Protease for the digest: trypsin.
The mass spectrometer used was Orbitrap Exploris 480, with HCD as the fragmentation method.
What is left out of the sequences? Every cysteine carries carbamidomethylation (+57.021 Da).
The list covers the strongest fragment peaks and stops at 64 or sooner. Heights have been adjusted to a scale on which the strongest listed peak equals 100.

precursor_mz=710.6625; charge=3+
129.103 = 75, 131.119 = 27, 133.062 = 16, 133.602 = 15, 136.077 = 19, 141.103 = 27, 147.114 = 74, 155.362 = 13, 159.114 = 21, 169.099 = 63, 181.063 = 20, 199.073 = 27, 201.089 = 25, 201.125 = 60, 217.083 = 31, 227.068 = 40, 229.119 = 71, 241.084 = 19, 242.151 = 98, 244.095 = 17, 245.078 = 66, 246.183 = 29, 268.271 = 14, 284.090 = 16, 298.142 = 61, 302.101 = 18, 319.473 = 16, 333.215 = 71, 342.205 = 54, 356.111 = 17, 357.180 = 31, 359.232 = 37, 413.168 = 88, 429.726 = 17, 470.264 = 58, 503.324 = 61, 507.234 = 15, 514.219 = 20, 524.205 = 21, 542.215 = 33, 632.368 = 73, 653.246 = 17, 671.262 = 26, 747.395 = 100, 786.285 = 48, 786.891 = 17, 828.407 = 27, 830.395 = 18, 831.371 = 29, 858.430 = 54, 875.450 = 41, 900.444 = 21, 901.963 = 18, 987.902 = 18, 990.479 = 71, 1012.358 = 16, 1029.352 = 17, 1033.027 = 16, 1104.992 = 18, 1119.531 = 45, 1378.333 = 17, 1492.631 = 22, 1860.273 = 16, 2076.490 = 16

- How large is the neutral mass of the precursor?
  2128.966 Da [(m/z − 1.00728) × 3].

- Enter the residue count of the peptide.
  19 amino acid residues.

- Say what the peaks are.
  147.11,y1
246.18,y2
333.22,y3
503.32,y5
632.37,y6
747.40,y7
875.45,y8
990.48,y9
1119.53,y10
1492.63,y13
229.12,b2
342.21,b3
470.26,b4
129.10,y1-H2O
858.43,y8-NH3
201.13,a2
284.09,int(DEG-H2O)
298.14,int(PAE)
302.10,int(DEG)
357.18,int(DIQ)
413.17,int(PAED)
542.22,int(PAEDE)

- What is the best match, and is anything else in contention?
  IDIQPAEDEEDQDEGLSVK
ID confidence: 0.99
Alternatives: none found

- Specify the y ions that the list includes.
  y1, y2, y3, y5, y6, y7, y8, y9, y10 and y13.

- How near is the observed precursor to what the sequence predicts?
  That is an error of +0.4 ppm, since the calculated m/z is 710.6622.

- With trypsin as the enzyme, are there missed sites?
  No, none.

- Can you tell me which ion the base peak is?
  That peak, m/z 747.395, is y7: the last 7 residues (DEGLSVK), charge 1+.